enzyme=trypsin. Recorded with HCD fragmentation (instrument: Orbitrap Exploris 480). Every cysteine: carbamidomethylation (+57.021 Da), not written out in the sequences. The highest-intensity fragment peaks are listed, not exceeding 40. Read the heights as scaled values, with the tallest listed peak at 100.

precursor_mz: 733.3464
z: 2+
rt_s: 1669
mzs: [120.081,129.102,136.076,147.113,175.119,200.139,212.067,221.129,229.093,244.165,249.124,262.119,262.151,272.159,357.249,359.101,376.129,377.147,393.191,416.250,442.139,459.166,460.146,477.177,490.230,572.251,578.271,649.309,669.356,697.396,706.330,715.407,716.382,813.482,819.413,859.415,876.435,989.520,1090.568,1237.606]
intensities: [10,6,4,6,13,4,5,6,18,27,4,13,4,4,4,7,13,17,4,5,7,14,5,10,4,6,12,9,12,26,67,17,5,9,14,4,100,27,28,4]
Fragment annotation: 876.435 (y9) | 706.330 (y7) | 1090.568 (y11) | 989.520 (y10) | 229.093 (b2) | 819.413 (y8) | 459.166 (b4-H2O) | 175.119 (y1) | 376.129 (b3) | 578.271 (y5) | 477.177 (b4) | 649.309 (y6) | 359.101 (b3-NH3) | 572.251 (b5-H2O) | 460.146 (b4-NH3) | 212.067 (b2-NH3) | 262.151 (y2) | 393.191 (y3) | 1237.606 (y12) | 272.159 (internal TIG) | 859.415 (y9-NH3)
Top hit: NNM[+15.9949]TIGIGAGQMSR
Assignment confidence: very high
PTMs: oxidation on M3 | Chemical formula: C57H100N20O21S2 | Calculated monoisotopic mass: 1464.6813 Da | Precursor mass error: -2.1 ppm | Explained intensity: 66% | Bond coverage: 11 of 13